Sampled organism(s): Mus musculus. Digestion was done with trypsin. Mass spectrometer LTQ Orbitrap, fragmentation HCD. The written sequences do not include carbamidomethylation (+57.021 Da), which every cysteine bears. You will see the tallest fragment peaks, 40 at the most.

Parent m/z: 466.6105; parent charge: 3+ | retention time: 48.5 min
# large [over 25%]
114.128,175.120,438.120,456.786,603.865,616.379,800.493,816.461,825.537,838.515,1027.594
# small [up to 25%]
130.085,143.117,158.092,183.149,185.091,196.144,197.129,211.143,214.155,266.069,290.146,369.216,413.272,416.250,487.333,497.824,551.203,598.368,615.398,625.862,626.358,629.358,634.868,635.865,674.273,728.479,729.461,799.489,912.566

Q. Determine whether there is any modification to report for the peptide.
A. Yes. Modification(s): dimethylation on the N-terminus and dimethylation on K10.

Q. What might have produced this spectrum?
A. [Dimethyl]-TQIDSPLNAK[Dimethyl]VR
Conf.: 90%

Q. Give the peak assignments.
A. y1 (175.120), y5 (615.398), y6 (728.479), y7 (825.537), y7++ (413.272), y8 (912.566), y8++ (456.786), y9 (1027.594), y11++ (634.868), b1 (130.085), y1-NH3 (158.092), y5-NH3 (598.368), y11-H2O++ (625.862), y11-NH3++ (626.358)

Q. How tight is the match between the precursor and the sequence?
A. Calculated m/z 466.6085 implies an error of +4.2 ppm.